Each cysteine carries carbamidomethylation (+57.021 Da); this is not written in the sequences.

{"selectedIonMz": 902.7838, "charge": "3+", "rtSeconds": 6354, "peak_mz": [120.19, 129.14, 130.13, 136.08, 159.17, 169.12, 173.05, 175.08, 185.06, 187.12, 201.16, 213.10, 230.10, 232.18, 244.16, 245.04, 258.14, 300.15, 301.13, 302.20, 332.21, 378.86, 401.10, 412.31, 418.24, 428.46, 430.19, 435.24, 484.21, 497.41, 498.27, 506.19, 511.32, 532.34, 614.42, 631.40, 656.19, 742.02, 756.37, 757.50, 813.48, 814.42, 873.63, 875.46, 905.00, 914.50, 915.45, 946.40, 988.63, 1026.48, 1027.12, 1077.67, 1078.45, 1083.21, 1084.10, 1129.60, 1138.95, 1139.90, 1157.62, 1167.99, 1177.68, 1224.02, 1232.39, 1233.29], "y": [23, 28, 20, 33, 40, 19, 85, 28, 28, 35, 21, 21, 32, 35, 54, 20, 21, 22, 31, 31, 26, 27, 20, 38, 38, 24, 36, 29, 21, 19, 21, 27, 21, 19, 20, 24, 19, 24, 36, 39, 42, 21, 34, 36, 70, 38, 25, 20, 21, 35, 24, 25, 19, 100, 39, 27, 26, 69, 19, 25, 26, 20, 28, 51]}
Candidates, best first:
1) DGAGELLEDVRLFDVYTGPQIGEGR	confident, 99%
Mods: none
Elemental formula: C118H184N32O41
Theoretical neutral mass: 2705.3297 Da
Protein match: Phenylalanine--tRNA ligase beta subunit (pheT, I7G3K9)
Residues: 766-790
Species: Mycolicibacterium smegmatis
Observed mass: 2705.330 Da
Stretches of unproven order: D1-G2, E8-V15, P19-I21, G22-E23
What each peak is:
ion	m/z
y1	175.08
y2	232.18
y4	418.24
y7	756.37
y7(2+)	378.86
y8	813.48
y9	914.50
y10	1077.67
y18(2+)	1026.48
y22(2+)	1232.39
b2	173.05
b3	244.16
b4	301.13
b5	430.19
imm F	120.19
imm Y	136.08
y8 isotope	814.42
y9 isotope	915.45

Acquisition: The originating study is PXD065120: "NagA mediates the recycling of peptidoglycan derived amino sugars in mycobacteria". Species: Mycolicibacterium smegmatis. The sample: material: whole cells; medium: Middlebrook 7H9; time: mid-exponential phase (OD600 0.8); genotype: nagA deletion mutant. Cleavage enzyme: trypsin. Spectra from Orbitrap Fusion. Expect fragment mass errors of up to 0.5 m/z.